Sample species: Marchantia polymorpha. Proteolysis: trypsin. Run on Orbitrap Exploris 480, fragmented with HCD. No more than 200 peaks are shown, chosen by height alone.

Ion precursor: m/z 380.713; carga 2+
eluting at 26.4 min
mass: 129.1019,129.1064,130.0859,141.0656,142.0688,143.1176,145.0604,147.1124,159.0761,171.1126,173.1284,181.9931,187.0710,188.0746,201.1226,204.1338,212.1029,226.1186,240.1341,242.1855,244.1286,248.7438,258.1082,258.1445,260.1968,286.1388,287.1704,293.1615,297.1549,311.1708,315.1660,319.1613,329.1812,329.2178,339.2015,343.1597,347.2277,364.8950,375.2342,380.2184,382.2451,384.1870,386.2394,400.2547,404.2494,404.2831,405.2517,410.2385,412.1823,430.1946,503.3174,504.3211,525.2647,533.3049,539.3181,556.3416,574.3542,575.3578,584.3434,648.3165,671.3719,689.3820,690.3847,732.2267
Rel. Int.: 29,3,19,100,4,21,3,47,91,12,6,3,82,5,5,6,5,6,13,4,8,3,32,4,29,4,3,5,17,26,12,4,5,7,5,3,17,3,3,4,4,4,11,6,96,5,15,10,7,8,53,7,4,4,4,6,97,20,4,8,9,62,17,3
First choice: ADAVGSIK
Probability correct: 99%
Chemical formula: C32H57N9O12
Bond coverage: 7 of 7
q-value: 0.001
Observed mass: 759.411 Da
Order not fixed by the main ion series: none
Explained peaks:
574.35 y6
404.25 y4
159.08 a2
187.07 b2
689.38 y7
503.32 y5
147.11 y1
258.11 b3
260.20 y2
129.10 y1-H2O
143.12 internal AV-CO
575.36 y6 isotope
130.09 y1-NH3
690.38 y7 isotope
347.23 y3
405.25 y4 isotope
240.13 internal GSI-H2O
171.11 internal AV
315.17 internal AVGS
386.24 y4-H2O
671.37 y7-H2O
244.13 internal VGS
329.22 y3-H2O
504.32 y5 isotope
556.34 y6-H2O
226.12 internal VGS-H2O
173.13 internal SI-CO
188.07 b2 isotope
201.12 internal SI
286.14 internal DAV
242.19 y2-H2O
258.14 internal GSI
343.16 internal DAVG
145.06 internal GS